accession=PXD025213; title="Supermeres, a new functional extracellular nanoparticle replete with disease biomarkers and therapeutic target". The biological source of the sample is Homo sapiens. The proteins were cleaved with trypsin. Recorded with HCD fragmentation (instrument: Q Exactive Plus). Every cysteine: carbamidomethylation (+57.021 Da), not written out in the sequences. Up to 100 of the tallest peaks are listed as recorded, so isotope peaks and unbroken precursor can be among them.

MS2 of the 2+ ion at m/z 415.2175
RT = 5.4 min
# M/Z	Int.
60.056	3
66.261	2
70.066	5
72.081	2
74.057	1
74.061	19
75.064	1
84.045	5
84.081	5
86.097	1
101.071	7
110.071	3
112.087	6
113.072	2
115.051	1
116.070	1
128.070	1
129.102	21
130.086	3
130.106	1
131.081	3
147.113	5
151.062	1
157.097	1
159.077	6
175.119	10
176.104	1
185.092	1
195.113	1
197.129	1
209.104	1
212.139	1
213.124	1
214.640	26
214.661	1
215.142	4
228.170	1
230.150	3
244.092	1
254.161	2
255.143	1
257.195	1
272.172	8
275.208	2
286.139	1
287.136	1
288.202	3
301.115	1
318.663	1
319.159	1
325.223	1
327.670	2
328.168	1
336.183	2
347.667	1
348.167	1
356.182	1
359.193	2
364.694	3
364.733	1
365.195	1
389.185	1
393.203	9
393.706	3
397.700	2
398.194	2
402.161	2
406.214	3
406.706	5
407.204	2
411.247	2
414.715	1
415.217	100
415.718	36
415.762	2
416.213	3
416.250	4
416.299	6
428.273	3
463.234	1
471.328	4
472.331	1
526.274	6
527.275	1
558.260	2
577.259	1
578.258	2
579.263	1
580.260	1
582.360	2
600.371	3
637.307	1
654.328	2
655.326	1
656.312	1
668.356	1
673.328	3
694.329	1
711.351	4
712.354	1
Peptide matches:
#1 TGQDRPR [almost certain, 99%]
Formula: C32H56N14O12
Theoretical neutral mass: 828.4202 Da
Explained intensity: 61%
Bonds covered: 6 of 6
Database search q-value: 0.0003
Observed mass: 828.420 Da
Stretches of unproven order: none
Identified fragments: y1+ 175.12, y2+ 272.17, y3+ 428.27, y5++ 336.18, y6++ 364.69, b2+ 159.08, b3+ 287.14, b4+ 402.16, b5+ 558.26, y2-H2O+ 254.16, y2-NH3+ 255.14, y3-NH3+ 411.25, y4-NH3+ 526.27, y5-NH3+ 654.33, y5-NH3++ 327.67, y6-NH3+ 711.35, y6-NH3++ 356.18, b6-H2O+ 637.31, b6-H2O++ 319.16, a1+ 74.06, a2+ 131.08, parent-H2O++ 406.21, parent-NH3++ 406.71, parent++ 415.22, internal GQD 301.12, imm(P) 70.07, imm(Q-NH3) 84.05, imm(Q) 101.07, imm(R-NH3) 112.09, a1+ M+1 75.06, y6++ M+1 365.20, parent++ M+1 415.72, y4-NH3+ M+1 527.28, y5-NH3+ M+1 655.33, y6-NH3+ M+1 712.35